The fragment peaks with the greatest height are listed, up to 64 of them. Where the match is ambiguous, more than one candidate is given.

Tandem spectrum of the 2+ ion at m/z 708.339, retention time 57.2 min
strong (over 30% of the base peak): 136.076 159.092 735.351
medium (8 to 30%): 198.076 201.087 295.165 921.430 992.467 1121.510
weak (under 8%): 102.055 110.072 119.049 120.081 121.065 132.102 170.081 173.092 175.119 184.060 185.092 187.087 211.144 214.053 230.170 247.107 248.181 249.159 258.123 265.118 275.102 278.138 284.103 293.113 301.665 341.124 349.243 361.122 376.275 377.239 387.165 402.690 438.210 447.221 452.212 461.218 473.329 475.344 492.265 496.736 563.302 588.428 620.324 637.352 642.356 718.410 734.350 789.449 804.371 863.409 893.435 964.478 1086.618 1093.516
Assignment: (tmt)-FDAGDWAEYL, 99%
PTMs: a TMT 6/10/11-plex tag on the N-terminus; Calculated mass: 1414.6608 Da; Bonds covered: 9 of 9; From protein: UTP--glucose-1-phosphate uridylyltransferase (galU, A0A6P1ZF85); Neutral mass: 1414.663 Da
Peak labels: y1 (132.102) | y2 (295.165) | b1 (377.239) | b2 (492.265) | b3 (563.302) | b4 (620.324) | b5 (735.351) | b6 (921.430) | b7 (992.467) | b8 (1121.510) | a1 (349.243) | a6 (893.435) | a7 (964.478) | a8 (1093.516) | internal AE-CO (173.092) | internal AE (201.087) | internal WA (258.123) | internal EY-CO (265.118) | internal EY-H2O (275.102) | internal EY (293.113) | internal WAE (387.165) | imm. E (102.055) | imm. F (120.081) | imm. Y (136.076) | imm. W (159.092) | tag ion (230.170)

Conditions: The biological source of the sample is Oceanidesulfovibrio marinus. Experimental condition: run type: fraction series; strain: CS1; material: cells. The digesting enzyme was trypsin. Fragmentation: HCD; instrument: Q Exactive Plus.